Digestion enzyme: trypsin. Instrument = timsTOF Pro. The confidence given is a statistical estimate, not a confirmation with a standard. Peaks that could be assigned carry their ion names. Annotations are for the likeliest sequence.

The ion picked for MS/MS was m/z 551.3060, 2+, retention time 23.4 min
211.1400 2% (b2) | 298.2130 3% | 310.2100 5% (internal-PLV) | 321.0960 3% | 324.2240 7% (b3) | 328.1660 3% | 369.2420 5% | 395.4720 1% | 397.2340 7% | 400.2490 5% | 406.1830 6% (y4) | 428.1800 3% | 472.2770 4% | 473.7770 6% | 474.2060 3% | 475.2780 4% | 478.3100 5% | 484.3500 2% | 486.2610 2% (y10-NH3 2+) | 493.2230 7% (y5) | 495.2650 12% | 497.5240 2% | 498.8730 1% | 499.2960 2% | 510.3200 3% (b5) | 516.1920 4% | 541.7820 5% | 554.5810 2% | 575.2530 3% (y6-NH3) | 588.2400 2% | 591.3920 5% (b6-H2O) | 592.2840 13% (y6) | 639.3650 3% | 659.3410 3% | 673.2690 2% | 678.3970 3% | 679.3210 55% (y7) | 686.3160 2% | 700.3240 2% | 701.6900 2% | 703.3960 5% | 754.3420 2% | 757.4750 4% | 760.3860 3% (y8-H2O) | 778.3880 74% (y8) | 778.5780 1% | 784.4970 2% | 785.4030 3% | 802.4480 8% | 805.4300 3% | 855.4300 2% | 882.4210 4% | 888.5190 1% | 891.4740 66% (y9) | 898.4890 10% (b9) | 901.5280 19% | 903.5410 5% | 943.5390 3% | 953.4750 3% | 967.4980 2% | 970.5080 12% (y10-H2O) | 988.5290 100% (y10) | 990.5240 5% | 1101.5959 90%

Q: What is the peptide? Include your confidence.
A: IPLVSVSSDGK
Estimated probability: 0.99

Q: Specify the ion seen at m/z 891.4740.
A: Identity of m/z 891.4740: y9 - the last 9 residues (LVSVSSDGK), charge 1+.

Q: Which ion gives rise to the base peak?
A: m/z 988.5290 is due to y10, that is, the last 10 residues (PLVSVSSDGK), charge 1+.

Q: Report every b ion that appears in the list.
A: b2, b3, b5 and b9.